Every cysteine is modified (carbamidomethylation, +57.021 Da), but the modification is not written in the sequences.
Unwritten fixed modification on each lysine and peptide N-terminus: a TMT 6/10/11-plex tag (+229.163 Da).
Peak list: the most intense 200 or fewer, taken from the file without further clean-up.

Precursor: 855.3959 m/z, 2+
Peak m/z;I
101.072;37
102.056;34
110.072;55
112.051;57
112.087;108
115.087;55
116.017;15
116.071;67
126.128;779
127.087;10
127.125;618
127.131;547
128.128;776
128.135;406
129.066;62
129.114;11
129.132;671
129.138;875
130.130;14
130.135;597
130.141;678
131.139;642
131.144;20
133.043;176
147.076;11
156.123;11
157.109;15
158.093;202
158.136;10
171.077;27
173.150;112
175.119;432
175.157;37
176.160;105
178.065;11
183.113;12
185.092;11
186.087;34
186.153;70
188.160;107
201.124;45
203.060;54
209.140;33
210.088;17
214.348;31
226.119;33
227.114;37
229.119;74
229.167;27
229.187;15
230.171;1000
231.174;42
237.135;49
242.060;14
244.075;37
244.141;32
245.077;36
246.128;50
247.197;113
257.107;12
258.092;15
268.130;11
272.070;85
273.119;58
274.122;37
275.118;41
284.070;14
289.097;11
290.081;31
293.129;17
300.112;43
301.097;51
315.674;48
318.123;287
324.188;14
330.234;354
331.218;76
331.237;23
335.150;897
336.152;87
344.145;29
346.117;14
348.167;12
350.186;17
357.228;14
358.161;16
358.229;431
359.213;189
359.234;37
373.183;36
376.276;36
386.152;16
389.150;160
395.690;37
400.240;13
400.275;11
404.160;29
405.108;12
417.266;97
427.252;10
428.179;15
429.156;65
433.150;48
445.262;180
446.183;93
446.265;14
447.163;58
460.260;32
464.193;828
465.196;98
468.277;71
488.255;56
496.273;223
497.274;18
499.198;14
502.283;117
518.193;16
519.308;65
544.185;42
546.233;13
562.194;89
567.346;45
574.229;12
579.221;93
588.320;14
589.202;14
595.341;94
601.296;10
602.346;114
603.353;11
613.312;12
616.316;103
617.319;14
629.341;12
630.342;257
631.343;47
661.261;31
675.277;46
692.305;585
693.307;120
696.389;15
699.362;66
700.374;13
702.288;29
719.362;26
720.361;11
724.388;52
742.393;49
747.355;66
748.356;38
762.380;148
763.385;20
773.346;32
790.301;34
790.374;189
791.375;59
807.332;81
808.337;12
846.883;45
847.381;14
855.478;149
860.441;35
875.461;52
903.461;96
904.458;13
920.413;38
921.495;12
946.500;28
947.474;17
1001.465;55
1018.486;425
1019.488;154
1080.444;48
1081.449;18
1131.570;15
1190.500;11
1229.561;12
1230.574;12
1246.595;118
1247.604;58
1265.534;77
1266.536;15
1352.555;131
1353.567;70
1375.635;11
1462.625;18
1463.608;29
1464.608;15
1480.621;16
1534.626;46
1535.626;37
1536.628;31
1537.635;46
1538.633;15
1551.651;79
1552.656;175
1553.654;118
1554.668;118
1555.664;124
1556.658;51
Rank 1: QSGQCLDIDECR
Confidence: 99%
Elemental formula: C64[13C]4H113N20[15N]O26S2 | Calculated monoisotopic mass: 1708.7712 Da | Precursor mass error: +3.6 ppm | Matched intensity: 78% | Bonds covered: 11 of 11 | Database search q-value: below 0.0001 | From protein: Fibulin-5 (Fbln5, Q9WVH9) | Observed mass: 1708.777 Da
Explained peaks: Q immonium (101.072) | E immonium (102.056) | R-NH3 immonium (112.087) | reporter ion (126.128) | reporter ion (127.125) | reporter ion (127.131) | reporter ion (128.128) | reporter ion (128.135) | R immonium (129.114) | reporter ion (129.132) | reporter ion (129.138) | reporter ion (130.130) | reporter ion (130.135) | reporter ion (130.141) | reporter ion (131.139) | reporter ion (131.144) | C(cam) immonium (133.043) | y1-H2O (157.109) | y1-NH3 (158.093) | y1 (175.119) | internal GQ (186.087) | internal LD-CO (201.124) | internal LD (229.119) | intact tag (230.171) | intact tag M+1 (231.174) | internal DE (245.077) | internal CL-CO (246.128) | internal EC-H2O (272.070) | internal SGQ (273.119) | internal CL (274.122) | internal QC (289.097) | internal EC (290.081) | y2-NH3 (318.123) | a1 (330.234) | a1 M+1 (331.237) | y2 (335.150) | y2 M+1 (336.152) | internal DID (344.145) | internal GQC (346.117) | internal IDE (358.161) | b1 (358.229) | b1 M+1 (359.234) | internal CLD (389.150) | internal DEC (405.108) | a2 (417.266) | b2-H2O (427.252) | internal SGQC (433.150) | b2 (445.262) | y3-H2O (446.183) | b2 M+1 (446.265) | y3-NH3 (447.163) | y3 (464.193) | y3 M+1 (465.196) | b3 (502.283) | internal IDEC (518.193) | y4-NH3 (562.194) | y4 (579.221) | a4 (602.346) | a4 M+1 (603.353) | b4-NH3 (613.312) | b4 (630.342) | b4 M+1 (631.343) | y5-NH3 (675.277) | y5 (692.305) | y5 M+1 (693.307) | a5 (762.380) | a5 M+1 (763.385) | b5-NH3 (773.346) | y6-NH3 (790.301) | b5 (790.374) | b5 M+1 (791.375) | y6 (807.332) | y6 M+1 (808.337) | precursor-NH3++ (846.883) | precursor-NH3++ M+1 (847.381) | a6 (875.461) | b6 (903.461) | b6 M+1 (904.458) | y7 (920.413) | b7-NH3 (1001.465) | b7 (1018.486) | b7 M+1 (1019.488) | y8 (1080.444) | y8 M+1 (1081.449) | b8 (1131.570) | y9-H2O (1190.500) | b9-NH3 (1229.561) | b9-NH3 M+1 (1230.574) | b9 (1246.595) | b9 M+1 (1247.604) | y10 (1265.534) | y10 M+1 (1266.536) | y11 (1352.555) | y11 M+1 (1353.567) | b10 (1375.635)

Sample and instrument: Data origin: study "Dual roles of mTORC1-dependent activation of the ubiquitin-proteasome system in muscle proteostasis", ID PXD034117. The sample derives from Mus musculus. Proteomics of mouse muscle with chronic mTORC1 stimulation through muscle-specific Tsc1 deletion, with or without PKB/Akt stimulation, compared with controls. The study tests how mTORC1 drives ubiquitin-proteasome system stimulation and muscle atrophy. Recorded for this sample: material: skeletal muscle. The protease used was trypsin. Spectra were acquired on Q Exactive HF.